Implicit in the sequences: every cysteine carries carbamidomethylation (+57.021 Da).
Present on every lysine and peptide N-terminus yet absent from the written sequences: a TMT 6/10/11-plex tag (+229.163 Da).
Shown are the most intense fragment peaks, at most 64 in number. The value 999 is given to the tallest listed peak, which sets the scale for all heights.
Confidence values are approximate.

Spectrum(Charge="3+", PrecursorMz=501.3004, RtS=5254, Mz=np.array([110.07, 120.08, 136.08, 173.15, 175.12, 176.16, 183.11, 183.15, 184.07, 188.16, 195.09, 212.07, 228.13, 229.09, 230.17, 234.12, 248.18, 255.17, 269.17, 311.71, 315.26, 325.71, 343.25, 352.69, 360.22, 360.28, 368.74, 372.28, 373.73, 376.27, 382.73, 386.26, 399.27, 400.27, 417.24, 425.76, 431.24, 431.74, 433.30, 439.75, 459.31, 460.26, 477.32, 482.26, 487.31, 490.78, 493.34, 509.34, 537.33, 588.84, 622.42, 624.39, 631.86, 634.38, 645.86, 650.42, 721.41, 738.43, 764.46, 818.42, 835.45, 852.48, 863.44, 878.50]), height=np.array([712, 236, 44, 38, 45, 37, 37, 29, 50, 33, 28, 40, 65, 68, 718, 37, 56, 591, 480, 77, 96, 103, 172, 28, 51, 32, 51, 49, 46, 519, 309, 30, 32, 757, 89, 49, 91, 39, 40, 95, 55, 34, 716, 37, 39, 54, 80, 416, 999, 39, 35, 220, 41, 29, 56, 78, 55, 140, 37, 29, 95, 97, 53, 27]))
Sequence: LGHLNNFTK - 99%
Modified residues: only the fixed ones
Mass error: -1.6 ppm
Intensity explained: 79%
Cleavages seen: 8 of 8
Stretches of unproven order: none
Peak labels:
110.07 → imm. H
120.08 → imm. F
195.09 → internal GH
228.13 → internal LN
229.09 → internal NN
230.17 → tag ion
269.17 → b3(2+)
315.26 → a1
325.71 → b4(2+)
343.25 → b1
372.28 → a2
373.73 → b5-H2O(2+)
376.27 → y1
382.73 → b5(2+)
400.27 → b2
431.24 → b6-NH3(2+)
439.75 → b6(2+)
459.31 → y2-H2O
477.32 → y2
509.34 → a3
537.33 → b3
622.42 → a4
624.39 → y3
650.42 → b4
721.41 → y4-NH3
738.43 → y4
764.46 → b5
835.45 → y5-NH3
852.48 → y5
878.50 → b6

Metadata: The sample was prepared from Mus musculus. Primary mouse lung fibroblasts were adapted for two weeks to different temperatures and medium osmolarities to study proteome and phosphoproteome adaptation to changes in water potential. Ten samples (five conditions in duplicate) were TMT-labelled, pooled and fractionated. Lysis in urea, Lys-C/trypsin digestion, TMT10plex labelling, pooled, basic pH reverse-phase fractionation into 18 fractions, nanoLC-MS/MS on Q Exactive Plus, data-dependent acquisition. Proteolysis was carried out with trypsin. Fragmentation = HCD.